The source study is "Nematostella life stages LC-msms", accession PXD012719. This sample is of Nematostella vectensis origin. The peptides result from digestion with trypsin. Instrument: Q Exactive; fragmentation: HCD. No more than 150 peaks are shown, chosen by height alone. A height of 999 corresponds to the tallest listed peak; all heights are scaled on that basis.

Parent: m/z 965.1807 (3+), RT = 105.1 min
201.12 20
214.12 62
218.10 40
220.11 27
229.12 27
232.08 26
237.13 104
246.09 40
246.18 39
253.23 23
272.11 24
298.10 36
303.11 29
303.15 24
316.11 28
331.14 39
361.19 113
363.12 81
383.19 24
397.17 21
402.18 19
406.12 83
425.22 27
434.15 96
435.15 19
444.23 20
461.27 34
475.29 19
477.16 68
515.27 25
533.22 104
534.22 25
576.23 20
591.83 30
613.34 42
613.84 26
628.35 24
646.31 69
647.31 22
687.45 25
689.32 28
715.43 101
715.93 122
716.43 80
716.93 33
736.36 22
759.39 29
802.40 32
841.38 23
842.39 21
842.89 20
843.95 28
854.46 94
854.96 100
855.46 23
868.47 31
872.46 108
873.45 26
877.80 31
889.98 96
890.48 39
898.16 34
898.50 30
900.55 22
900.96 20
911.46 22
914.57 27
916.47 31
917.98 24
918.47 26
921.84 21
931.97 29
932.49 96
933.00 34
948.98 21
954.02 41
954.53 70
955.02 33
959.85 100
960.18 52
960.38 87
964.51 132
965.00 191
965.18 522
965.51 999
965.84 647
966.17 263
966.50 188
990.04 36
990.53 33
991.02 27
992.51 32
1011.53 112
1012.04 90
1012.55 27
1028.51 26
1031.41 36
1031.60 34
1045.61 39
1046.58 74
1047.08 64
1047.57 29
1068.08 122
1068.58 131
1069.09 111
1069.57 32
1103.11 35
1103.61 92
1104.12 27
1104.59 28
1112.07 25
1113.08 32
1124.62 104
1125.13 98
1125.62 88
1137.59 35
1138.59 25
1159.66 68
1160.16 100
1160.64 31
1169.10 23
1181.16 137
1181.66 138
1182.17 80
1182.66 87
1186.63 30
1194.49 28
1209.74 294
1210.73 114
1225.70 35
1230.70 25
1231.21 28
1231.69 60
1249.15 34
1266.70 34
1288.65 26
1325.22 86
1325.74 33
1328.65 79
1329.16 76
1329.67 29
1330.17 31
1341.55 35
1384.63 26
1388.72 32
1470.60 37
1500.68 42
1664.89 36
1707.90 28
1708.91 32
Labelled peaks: p+++ iso1 = 965.51, p+++ = 965.18, y20++ iso1 = 1181.66, y20++ = 1181.16, y18++ iso1 = 1068.58, y18++ = 1068.08, y17++ = 1011.53, y18++ iso2 = 1069.09, b5+ = 533.22, y19++ = 1124.62, y14++ iso1 = 854.96, y19++ iso1 = 1125.13, y15++ = 889.98, b4+ = 434.15, y14++ = 854.46, y17++ iso1 = 1012.04, y19++ iso2 = 1125.62, y20++ iso3 = 1182.66, b3+ = 363.12, y20++ iso2 = 1182.17, y16++ iso1 = 954.53, b6+ = 646.31, y10++ = 613.34, y16++ = 954.02, y15++ iso1 = 890.48, y2+ = 246.18, internal C[Carbamidomethyl]AV = 331.14, y10+ = 1225.70, y4+ = 461.27, y9+ = 1031.60, y16++ iso2 = 955.02, y14+ iso1 = 1708.91, b11+ = 1186.63, internal AC[Carbamidomethyl]A = 303.11, b16++ = 931.97, b7+ = 759.39, y14+ = 1707.90, y21++ iso1 = 1231.21, y10++ iso1 = 613.84, b5+ iso1 = 534.22, y21++ = 1230.70, y14++ iso2 = 855.46, b6+ iso1 = 647.31, y8+ = 900.55, b4+ iso1 = 435.15, internal AC[Carbamidomethyl]AV = 402.18
Best candidate: MAC[Carbamidomethyl]AVLLLDKAPTFHH[Carbamidomethyl]MQVLVNTVK (confidence 85%)
Mods: carbamidomethylation on C3 and carbamidomethylation on H16 | Molecular formula: C129H213N35O34S3 | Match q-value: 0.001 | From protein: Vitellogenin (NEMVEDRAFT_v1g205229, A7S177) | Location: 632-656 | Protein's organism: Nematostella vectensis | Observed mass: 2892.520 Da